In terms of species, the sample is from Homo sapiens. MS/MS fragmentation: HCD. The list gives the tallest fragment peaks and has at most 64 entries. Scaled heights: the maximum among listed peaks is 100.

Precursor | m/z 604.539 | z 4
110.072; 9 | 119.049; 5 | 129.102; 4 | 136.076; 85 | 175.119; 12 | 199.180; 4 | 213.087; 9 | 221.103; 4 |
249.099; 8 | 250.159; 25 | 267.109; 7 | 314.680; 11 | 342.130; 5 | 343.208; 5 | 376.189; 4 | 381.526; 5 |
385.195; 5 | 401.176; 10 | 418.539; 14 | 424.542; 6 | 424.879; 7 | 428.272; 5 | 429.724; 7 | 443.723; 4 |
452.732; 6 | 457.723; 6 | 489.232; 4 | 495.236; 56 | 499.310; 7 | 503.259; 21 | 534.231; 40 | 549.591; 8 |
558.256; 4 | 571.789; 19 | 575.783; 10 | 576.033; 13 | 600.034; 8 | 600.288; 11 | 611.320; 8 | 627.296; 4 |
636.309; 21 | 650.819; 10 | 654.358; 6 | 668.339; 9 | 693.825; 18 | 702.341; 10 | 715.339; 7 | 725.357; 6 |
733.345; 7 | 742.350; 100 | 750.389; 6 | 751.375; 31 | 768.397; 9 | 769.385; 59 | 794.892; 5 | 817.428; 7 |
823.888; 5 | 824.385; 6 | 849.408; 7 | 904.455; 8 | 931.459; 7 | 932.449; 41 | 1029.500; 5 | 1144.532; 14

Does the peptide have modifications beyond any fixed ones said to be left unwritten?
Yes, deamidation on Q2.

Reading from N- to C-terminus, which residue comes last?
Arginine, symbol R.

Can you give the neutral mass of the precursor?
With 1.00728 as the proton mass, (m/z − 1.00728) × 4 = 2414.127 Da.

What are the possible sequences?
  DQ[Deamidated]RPLGTYPDEHFTEEAPRR - 0.99

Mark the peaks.
110.07: imm(H)
136.08: imm(Y)
175.12: y1
213.09: int PD
249.10: int EH-H2O
250.16: y4++
267.11: int EH
314.68: y5++
342.13: int PDE
376.19: b7-H2O++
381.53: y9+++
385.20: b7++
401.18: b3
424.54: y10+++
424.88: y10+++ 13C
428.27: y3
429.72: y7++
457.72: b8-H2O++
495.24: y12+++
499.31: y4
503.26: y8++
549.59: y13+++
571.79: y9++
575.78: y19++++
576.03: y19++++ 13C
600.03: precursor-H2O++++
600.29: precursor-NH3++++
611.32: b5
636.31: y10++
668.34: b6
693.83: y11++
733.35: y12-H2O++
742.35: y12++
751.38: b7-H2O
769.39: b7
823.89: y13++
824.39: y13++ 13C
904.46: a8
932.45: b8
1029.50: b9
1144.53: b10